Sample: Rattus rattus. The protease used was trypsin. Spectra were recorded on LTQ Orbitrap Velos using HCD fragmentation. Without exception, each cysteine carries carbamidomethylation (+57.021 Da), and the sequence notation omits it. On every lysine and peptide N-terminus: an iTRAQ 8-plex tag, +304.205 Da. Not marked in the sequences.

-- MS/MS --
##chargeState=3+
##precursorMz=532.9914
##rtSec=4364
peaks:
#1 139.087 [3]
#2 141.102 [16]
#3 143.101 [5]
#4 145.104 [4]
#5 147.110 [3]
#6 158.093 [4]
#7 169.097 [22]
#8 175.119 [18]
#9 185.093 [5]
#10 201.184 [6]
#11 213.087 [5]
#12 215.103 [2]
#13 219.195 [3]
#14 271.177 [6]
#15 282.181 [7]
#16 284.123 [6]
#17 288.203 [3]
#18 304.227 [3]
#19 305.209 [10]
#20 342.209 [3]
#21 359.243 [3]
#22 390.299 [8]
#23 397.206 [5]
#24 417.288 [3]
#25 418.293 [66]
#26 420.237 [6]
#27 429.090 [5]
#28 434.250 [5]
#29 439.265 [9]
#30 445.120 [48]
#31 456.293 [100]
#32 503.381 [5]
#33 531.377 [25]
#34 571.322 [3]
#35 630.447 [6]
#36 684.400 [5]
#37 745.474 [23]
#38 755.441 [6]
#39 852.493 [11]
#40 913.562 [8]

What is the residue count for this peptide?
12 amino acid residues.

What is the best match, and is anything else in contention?
LIVDPALDPALR (0.99)

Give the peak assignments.
141.10 PA-CO internal
158.09 y1-NH3
169.10 PA internal
175.12 y1
185.09 DP-CO internal
213.09 DP internal
215.10 VD internal
271.18 y2-NH3
282.18 PAL internal
284.12 DPA internal
288.20 y2
305.21 cleaved tag
342.21 y3-NH3
359.24 y3
390.30 a1
397.21 DPAL internal
418.29 b1
439.27 y4-NH3
456.29 y4
503.38 a2
531.38 b2
571.32 y5
630.45 b3
684.40 y6
745.47 b4
755.44 y7
852.49 y8
913.56 b6

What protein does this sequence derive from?
[histone H3]-lysine(4) N-methyltransferase (Setd1a, A0A0G2K6T6, Rattus norvegicus), residues 22 to 33.

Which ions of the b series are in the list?
b1, b2, b3, b4 and b6.

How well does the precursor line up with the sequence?
Expected m/z 532.9924; deviation -1.9 ppm.

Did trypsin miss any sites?
None.